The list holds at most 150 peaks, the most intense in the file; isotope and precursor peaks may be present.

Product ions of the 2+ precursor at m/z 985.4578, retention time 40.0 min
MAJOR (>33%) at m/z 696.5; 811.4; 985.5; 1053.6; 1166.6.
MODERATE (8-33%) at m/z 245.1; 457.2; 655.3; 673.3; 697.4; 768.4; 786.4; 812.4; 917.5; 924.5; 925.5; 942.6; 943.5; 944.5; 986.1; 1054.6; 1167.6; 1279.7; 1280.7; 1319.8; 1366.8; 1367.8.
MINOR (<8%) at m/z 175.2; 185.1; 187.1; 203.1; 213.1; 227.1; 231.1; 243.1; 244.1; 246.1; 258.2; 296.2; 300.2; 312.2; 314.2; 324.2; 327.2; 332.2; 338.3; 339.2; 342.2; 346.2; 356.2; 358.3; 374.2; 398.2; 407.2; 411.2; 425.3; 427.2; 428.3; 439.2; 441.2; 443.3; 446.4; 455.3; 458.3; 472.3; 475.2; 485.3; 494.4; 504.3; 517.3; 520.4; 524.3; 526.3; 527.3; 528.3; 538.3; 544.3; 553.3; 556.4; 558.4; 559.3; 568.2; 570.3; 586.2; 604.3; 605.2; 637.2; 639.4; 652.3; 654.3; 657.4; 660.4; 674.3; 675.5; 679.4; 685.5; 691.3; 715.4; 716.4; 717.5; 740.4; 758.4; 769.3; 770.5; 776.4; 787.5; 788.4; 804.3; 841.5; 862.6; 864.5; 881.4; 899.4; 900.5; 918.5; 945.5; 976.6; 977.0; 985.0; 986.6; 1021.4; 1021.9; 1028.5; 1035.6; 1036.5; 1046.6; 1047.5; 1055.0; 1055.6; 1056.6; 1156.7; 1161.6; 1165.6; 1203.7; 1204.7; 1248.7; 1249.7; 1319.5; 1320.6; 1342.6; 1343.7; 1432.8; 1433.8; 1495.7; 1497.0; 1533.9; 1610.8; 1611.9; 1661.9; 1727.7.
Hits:
* ETEDESLLEIDPNFYR - confident
Mods: none | Elemental formula: C86H128N20O33 | Calculated mass: 1968.8953 Da | Precursor error: +2.9 ppm | Source protein: Gins51 C-terminal domain-containing protein (Nmar_1789, A9A3Y5) | Protein's organism: Nitrosopumilus maritimus | Precursor neutral mass: 1968.901 Da | Residues the ladder does not order: E1-T2, P12-N13
Fragment ions: 696.5 -> y5 | 1053.6 -> y8 | 1166.6 -> y9 | 811.4 -> y6 | 697.4 -> y5 13C | 924.5 -> y7 | 1054.6 -> y8 13C | 1366.8 -> y11 | 1167.6 -> y9 13C | 1279.7 -> y10 | 1367.8 -> y11 13C | 925.5 -> y7 13C | 917.5 -> b8 | 457.2 -> b4-H2O | 673.3 -> b6-H2O | 786.4 -> b7-H2O | 1280.7 -> y10 13C | 812.4 -> y6 13C | 475.2 -> b4 | 1046.6 -> b9 | 213.1 -> b2-H2O | 1028.5 -> b9-H2O | 175.2 -> y1 | 586.2 -> b5-H2O | 1495.7 -> y12 | 691.3 -> b6 | 485.3 -> y3 | 679.4 -> y5-NH3 | 342.2 -> b3-H2O | 674.3 -> b6-H2O 13C | 804.3 -> b7 | 899.4 -> b8-H2O | 332.2 -> a3 | 1610.8 -> y13 | 338.3 -> y2 | 918.5 -> b8 13C | 787.5 -> b7-H2O 13C | 1036.5 -> y8-NH3 | 231.1 -> b2 | 1611.9 -> y13 13C | 203.1 -> a2 | 776.4 -> a7 | 604.3 -> b5 | 1343.7 -> a12 | 458.3 -> b4-H2O 13C | 1035.6 -> y8-H2O | 1047.5 -> b9 13C

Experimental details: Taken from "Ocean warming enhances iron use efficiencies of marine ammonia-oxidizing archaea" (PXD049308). The sample was prepared from Nitrosopumilus maritimus SCM1. The study asks how growth temperature and iron availability interact to shape iron requirements and iron use efficiency in the marine ammonia-oxidizing archaeon Nitrosopumilus maritimus SCM1. Cultures were grown at 23, 27 and 32 °C under low-iron (250 nM) and high-iron (1.25 µM) conditions, and whole-cell proteomes were compared. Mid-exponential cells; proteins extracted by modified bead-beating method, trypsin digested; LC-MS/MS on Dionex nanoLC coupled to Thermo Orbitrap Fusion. Proteins were subjected to digestion with trypsin. Spectra were acquired on Orbitrap Fusion. Expect fragment mass errors of up to 0.5 m/z.